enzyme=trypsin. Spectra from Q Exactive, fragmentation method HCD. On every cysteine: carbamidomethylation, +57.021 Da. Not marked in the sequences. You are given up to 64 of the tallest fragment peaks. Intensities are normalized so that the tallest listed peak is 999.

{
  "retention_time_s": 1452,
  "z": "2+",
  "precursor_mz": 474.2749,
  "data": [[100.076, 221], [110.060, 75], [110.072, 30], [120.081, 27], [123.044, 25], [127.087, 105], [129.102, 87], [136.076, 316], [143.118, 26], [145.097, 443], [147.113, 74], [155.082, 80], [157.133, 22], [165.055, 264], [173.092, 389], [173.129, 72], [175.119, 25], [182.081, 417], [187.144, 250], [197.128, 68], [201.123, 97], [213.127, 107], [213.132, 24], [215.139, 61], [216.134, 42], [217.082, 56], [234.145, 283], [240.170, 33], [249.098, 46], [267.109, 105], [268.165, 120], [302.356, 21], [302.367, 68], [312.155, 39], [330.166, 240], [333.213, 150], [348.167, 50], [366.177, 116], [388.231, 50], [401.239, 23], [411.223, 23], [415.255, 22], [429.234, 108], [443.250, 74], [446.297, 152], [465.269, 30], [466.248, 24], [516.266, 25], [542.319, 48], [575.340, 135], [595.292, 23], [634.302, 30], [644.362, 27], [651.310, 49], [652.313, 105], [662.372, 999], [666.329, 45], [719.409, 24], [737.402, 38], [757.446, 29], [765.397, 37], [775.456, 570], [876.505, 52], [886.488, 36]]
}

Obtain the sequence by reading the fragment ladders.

With m/z 474.2749 and charge 2+, the precursor has a neutral mass of 946.535 Da.

y fragments, read from the C-terminus, starting with one water and one proton (19.018):
y1 147.113: +128.095 = K
y2 234.145: +87.032 = S
y3 333.213: +99.068 = V
y4 446.297: +113.084 = L/I
y5 575.340: +129.043 = E
y6 662.372: +87.032 = S
y7 775.456: +113.084 = L/I
y8 876.505: +101.049 = T
What remains between the final y ion and the whole peptide (MH+)? 71.04 = A

The peptide in the match is ATISELVSK, at 946.534 Da by calculation. Caveat: nothing in these steps tells L from I.

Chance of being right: 99%
Explained peaks: y6 at 662.37, y7 at 775.46, a2 at 145.10, b2 at 173.09, y2 at 234.15, int(ISE) at 330.17, y4 at 446.30, y3 at 333.21, y5 at 575.34, b3-H2O at 268.17, int(SELV) at 429.23, int(IS) at 201.12, y1-H2O at 129.10, b2-H2O at 155.08, y1 at 147.11, int(ISEL) at 443.25, int(IS-CO) at 173.13, y4-NH3 2+ at 215.14, int(SE) at 217.08, y8 at 876.51, y7 2+ at 388.23, y2-H2O at 216.13, int(ISE-H2O) at 312.16, prec-H2O 2+ at 465.27, y7-H2O at 757.45, y6-H2O at 644.36